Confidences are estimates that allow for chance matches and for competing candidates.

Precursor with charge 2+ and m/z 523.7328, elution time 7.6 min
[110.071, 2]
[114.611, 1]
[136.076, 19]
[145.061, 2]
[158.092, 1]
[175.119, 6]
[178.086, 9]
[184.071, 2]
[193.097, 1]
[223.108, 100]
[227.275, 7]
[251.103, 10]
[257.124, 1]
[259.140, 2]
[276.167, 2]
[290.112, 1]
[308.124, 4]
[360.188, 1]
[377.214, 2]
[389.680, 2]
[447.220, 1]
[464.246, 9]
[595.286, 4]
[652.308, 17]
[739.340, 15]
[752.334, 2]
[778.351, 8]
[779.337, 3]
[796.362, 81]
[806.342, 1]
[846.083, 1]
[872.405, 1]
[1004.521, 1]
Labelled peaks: 136.076 is immonium Y, 145.061 is int GS, 158.092 is y1-NH3, 175.119 is y1, 223.108 is a2, 251.103 is b2, 259.140 is y2-NH3, 276.167 is y2, 290.112 is b3-H2O, 308.124 is b3, 360.188 is y3-NH3, 377.214 is y3, 389.680 is y8-H2O^2, 447.220 is y4-NH3, 464.246 is y4, 595.286 is y5, 652.308 is y6, 739.340 is y7, 778.351 is y8-H2O, 779.337 is y8-NH3, 796.362 is y8
Rank 1: SYGSGMSTTR
Assignment confidence: very strong, 99%
Could also be: n/a
PTMs: none
Theoretical neutral mass: 1045.4499 Da
Mass error: +1.1 ppm
Intensity explained: 91%
Bonds covered: 8 of 9
Peptide ends: one end was not made by the enzyme

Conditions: The protein sample was treated with trypsin for digestion. For these spectra the fragmentation method was HCD.